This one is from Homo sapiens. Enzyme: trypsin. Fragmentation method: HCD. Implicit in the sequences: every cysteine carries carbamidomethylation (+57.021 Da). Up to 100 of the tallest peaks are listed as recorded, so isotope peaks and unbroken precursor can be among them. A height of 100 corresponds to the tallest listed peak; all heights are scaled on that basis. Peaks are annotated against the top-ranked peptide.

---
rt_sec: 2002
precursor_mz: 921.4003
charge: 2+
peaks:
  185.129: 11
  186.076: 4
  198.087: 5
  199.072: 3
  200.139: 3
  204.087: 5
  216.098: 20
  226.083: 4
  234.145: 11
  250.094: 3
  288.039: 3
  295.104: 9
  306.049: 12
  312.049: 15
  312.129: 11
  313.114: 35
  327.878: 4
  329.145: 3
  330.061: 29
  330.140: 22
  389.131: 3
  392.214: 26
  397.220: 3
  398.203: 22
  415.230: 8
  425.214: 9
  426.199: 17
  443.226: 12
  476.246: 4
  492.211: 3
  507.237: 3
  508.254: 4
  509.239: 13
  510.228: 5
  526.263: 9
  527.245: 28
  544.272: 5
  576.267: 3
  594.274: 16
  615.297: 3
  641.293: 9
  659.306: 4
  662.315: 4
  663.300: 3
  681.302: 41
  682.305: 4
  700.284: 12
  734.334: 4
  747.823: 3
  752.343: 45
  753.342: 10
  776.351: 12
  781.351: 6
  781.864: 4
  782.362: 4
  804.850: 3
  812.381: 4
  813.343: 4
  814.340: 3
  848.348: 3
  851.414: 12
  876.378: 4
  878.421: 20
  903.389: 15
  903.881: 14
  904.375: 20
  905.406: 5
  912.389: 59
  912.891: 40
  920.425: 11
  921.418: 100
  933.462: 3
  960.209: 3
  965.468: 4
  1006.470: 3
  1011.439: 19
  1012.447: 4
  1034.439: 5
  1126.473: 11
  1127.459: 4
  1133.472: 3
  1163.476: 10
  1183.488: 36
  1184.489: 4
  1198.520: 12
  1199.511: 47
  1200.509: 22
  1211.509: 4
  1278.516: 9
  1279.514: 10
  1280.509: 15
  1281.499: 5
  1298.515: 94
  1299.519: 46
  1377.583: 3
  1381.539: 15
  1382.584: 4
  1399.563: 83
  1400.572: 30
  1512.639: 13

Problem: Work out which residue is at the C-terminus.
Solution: K = lysine.

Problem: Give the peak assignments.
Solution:
234.145: y2
392.214: y4
507.237: y5
594.274: y6
681.302: y7
752.343: y8
851.414: y9
1011.439: y10
1126.473: y11
1183.488: y12
1298.515: y13
1399.563: y14
700.284: y14^2
1512.639: y15
216.098: b2
330.140: b3
443.226: b4
544.272: b5
659.306: b6
576.267: y6-18
663.300: y7-18
734.334: y8-18
1280.509: y13-18
1381.539: y14-18
747.823: y15-18^2
804.850: y16-18^2
848.348: y17-18^2
198.087: b2-18
199.072: b2-17
312.129: b3-18
313.114: b3-17
425.214: b4-18
426.199: b4-17
526.263: b5-18
527.245: b5-17
641.293: b6-18
813.343: b8-18
415.230: a4
912.389: precursor-18^2
389.131: internal TN[+0.9840]GD
682.305: y7+i
753.342: y8+i
814.340: b8-18+i
912.891: precursor-18^2+i
1012.447: y10+i
1184.489: y12+i
1299.519: y13+i
1400.572: y14+i

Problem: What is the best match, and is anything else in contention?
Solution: QSNLTN[+0.9840]GDCVASSDGTSK [99%]

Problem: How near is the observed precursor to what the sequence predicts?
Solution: +6.3 ppm, based on a calculated m/z of 921.3945.

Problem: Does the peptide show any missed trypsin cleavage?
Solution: No site was missed.

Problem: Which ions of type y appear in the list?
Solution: y2, y4, y5, y6, y7, y8, y9, y10, y11, y12, y13, y14 and y15.